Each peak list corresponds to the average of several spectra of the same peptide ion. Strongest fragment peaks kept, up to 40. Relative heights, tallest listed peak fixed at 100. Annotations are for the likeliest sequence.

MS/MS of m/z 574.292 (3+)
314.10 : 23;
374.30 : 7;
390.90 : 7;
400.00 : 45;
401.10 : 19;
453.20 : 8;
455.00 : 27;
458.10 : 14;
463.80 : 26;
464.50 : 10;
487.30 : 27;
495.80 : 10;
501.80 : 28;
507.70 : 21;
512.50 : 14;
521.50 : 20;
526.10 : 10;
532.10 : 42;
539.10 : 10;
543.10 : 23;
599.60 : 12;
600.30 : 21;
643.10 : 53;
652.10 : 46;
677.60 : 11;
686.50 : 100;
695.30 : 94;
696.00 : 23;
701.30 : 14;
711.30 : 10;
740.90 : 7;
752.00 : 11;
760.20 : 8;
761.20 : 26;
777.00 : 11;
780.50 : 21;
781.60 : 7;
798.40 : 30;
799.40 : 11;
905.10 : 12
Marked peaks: 374.30 = y3 +NLK; 487.30 = y4 +I; 600.30 = y5 +L; 701.30 = y6 +T; 798.40 = y7 +P; 400.00 = y7++; 463.80 = y8++ +K; 521.50 = y9++ +D; 652.10 = y11++ +C(+57.02)T; 695.30 = y12++ +S; 761.20 = y13++ +M; 507.70 = y13+++; 686.50 = y12-H2O++; 314.10 = b3-H2O; 453.20 = b8-H2O++; 799.40 = y7 isotope
Likeliest peptide: EAMSC(+57.02)TDKPTLINLK
Estimated probability: 99%
Modified residues: carbamidomethylation on C5
Calculated monoisotopic mass: 1719.8535 Da
Cleavages seen: 10 of 14
Protein: Probable transketolase (SPBC2G5.05, Q9URM2)

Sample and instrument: Species of origin: Schizosaccharomyces pombe. Spectra were acquired by CID fragmentation. The fragment scans are low resolution (about ±0.5 m/z).